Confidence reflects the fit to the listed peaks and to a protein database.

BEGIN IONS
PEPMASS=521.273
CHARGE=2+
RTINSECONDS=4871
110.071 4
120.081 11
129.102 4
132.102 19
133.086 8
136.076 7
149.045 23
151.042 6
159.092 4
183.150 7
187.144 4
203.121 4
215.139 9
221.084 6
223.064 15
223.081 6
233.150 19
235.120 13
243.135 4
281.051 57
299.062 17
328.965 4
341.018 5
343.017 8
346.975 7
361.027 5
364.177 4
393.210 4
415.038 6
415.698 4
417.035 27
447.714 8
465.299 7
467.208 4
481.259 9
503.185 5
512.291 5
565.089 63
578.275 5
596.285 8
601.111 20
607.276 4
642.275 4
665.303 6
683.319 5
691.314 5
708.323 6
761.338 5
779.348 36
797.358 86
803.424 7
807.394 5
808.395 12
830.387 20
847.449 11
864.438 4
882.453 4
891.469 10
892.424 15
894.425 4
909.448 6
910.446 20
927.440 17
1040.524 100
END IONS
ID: HPFVDSNLL
How sure: 99%
PTMs: none | Elemental formula: C48H72N12O14 | Calculated monoisotopic mass: 1040.5291 Da | Share of listed intensity explained: 29% | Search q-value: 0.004 | Source protein: DEP domain-containing mTOR-interacting protein (DEPTOR, Q8TB45) | Location: 206-214 | Protein's organism: Homo sapiens | Stretches of unproven order: H1-P2, F3-V4
Interpreted peaks: 110.071 is immonium H; 120.081 is immonium F; 132.102 is y1; 235.120 is b2; 364.177 is b3-H2O; 481.259 is b4; 578.275 is b5-H2O; 596.285 is b5; 665.303 is b6-H2O; 683.319 is b6; 779.348 is b7-H2O; 797.358 is b7; 882.453 is a8; 892.424 is b8-H2O; 910.446 is b8

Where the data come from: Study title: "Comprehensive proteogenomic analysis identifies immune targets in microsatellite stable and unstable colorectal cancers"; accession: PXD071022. Derived from Homo sapiens. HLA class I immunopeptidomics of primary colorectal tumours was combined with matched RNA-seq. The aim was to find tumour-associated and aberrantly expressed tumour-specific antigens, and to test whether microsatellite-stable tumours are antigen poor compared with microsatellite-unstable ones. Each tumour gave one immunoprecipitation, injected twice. The sample: material: primary tumor tissue (rectum); clinical group: rectum adenocarcinoma; extract: HLA class I peptides (W6/32 immunoprecipitation). Digestion enzyme: none used. Measurements were performed with Orbitrap Ascend as the instrument.